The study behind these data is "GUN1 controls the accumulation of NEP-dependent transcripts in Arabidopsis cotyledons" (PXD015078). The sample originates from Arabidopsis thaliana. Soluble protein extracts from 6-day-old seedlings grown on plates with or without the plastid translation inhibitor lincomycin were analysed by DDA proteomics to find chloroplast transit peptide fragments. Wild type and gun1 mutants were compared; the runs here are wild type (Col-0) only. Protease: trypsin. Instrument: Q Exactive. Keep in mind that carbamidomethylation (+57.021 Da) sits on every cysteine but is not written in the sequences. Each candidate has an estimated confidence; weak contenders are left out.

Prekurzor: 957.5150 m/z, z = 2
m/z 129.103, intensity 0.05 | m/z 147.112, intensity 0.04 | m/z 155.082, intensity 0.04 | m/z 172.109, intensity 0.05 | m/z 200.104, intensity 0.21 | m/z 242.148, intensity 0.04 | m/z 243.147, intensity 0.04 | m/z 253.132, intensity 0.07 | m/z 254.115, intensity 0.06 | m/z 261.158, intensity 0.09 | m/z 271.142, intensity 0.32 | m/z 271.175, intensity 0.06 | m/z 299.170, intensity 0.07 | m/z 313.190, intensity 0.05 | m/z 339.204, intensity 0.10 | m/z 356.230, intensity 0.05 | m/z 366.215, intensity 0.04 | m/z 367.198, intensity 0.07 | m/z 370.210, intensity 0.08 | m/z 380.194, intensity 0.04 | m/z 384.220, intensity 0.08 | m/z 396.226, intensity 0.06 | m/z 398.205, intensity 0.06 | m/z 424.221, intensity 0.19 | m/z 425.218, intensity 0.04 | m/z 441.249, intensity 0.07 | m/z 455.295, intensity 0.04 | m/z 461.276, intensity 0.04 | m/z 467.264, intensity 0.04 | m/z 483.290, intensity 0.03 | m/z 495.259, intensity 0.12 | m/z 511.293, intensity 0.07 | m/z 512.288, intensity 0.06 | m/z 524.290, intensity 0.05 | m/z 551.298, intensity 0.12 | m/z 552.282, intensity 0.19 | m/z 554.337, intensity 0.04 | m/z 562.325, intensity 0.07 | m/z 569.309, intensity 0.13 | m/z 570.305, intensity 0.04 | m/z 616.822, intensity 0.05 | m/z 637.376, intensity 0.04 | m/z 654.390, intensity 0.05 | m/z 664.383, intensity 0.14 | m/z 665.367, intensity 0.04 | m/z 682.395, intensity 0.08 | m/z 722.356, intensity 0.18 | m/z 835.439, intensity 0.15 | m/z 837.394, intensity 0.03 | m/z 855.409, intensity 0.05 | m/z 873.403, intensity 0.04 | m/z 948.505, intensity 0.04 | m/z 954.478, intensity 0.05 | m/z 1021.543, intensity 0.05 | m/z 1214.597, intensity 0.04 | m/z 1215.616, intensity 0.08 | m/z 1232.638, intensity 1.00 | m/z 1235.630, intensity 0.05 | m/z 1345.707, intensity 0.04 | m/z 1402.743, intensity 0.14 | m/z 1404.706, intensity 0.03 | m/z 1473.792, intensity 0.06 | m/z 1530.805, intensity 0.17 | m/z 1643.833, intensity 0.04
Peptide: QAALGAGIPNSVICTTVNK (prob. 99%)
Theoretical neutral mass: 1913.0040 Da; Explained intensity: 78%; Bond coverage: 14 of 18; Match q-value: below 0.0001; Precursor neutral mass: 1913.015 Da
Peak annotations:
m/z 129.103, intensity 0.05, ann y1-H2O | m/z 147.112, intensity 0.04, ann y1 | m/z 155.082, intensity 0.04, ann unassigned | m/z 172.109, intensity 0.05, ann a2 | m/z 200.104, intensity 0.21, ann b2 | m/z 242.148, intensity 0.04, ann unassigned | m/z 243.147, intensity 0.04, ann a3 | m/z 253.132, intensity 0.07, ann b3-H2O | m/z 254.115, intensity 0.06, ann b3-NH3 | m/z 261.158, intensity 0.09, ann y2 | m/z 271.142, intensity 0.32, ann b3 | m/z 271.175, intensity 0.06, ann unassigned | m/z 299.170, intensity 0.07, ann unassigned | m/z 313.190, intensity 0.05, ann int AALG | m/z 339.204, intensity 0.10, ann int AGIP | m/z 356.230, intensity 0.05, ann unassigned | m/z 366.215, intensity 0.04, ann b4-H2O | m/z 367.198, intensity 0.07, ann b4-NH3 | m/z 370.210, intensity 0.08, ann unassigned | m/z 380.194, intensity 0.04, ann unassigned | m/z 384.220, intensity 0.08, ann unassigned | m/z 396.226, intensity 0.06, ann unassigned | m/z 398.205, intensity 0.06, ann int PNSV | m/z 424.221, intensity 0.19, ann b5-NH3 | m/z 425.218, intensity 0.04, ann unassigned | m/z 441.249, intensity 0.07, ann b5 | m/z 455.295, intensity 0.04, ann unassigned | m/z 461.276, intensity 0.04, ann y4 | m/z 467.264, intensity 0.04, ann unassigned | m/z 483.290, intensity 0.03, ann unassigned | m/z 495.259, intensity 0.12, ann b6-NH3 | m/z 511.293, intensity 0.07, ann int PNSVI | m/z 512.288, intensity 0.06, ann b6 | m/z 524.290, intensity 0.05, ann unassigned | m/z 551.298, intensity 0.12, ann b7-H2O | m/z 552.282, intensity 0.19, ann b7-NH3 | m/z 554.337, intensity 0.04, ann unassigned | m/z 562.325, intensity 0.07, ann y5 | m/z 569.309, intensity 0.13, ann b7 | m/z 570.305, intensity 0.04, ann unassigned | m/z 616.822, intensity 0.05, ann y11++ | m/z 637.376, intensity 0.04, ann unassigned | m/z 654.390, intensity 0.05, ann unassigned | m/z 664.383, intensity 0.14, ann b8-H2O | m/z 665.367, intensity 0.04, ann b8-NH3 | m/z 682.395, intensity 0.08, ann b8 | m/z 722.356, intensity 0.18, ann y6 | m/z 835.439, intensity 0.15, ann y7 | m/z 837.394, intensity 0.03, ann unassigned | m/z 855.409, intensity 0.05, ann unassigned | m/z 873.403, intensity 0.04, ann unassigned | m/z 948.505, intensity 0.04, ann prec-H2O++ | m/z 954.478, intensity 0.05, ann unassigned | m/z 1021.543, intensity 0.05, ann y9 | m/z 1214.597, intensity 0.04, ann unassigned | m/z 1215.616, intensity 0.08, ann y11-NH3 | m/z 1232.638, intensity 1.00, ann y11 | m/z 1235.630, intensity 0.05, ann unassigned | m/z 1345.707, intensity 0.04, ann unassigned | m/z 1402.743, intensity 0.14, ann y13 | m/z 1404.706, intensity 0.03, ann unassigned | m/z 1473.792, intensity 0.06, ann y14 | m/z 1530.805, intensity 0.17, ann y15 | m/z 1643.833, intensity 0.04, ann unassigned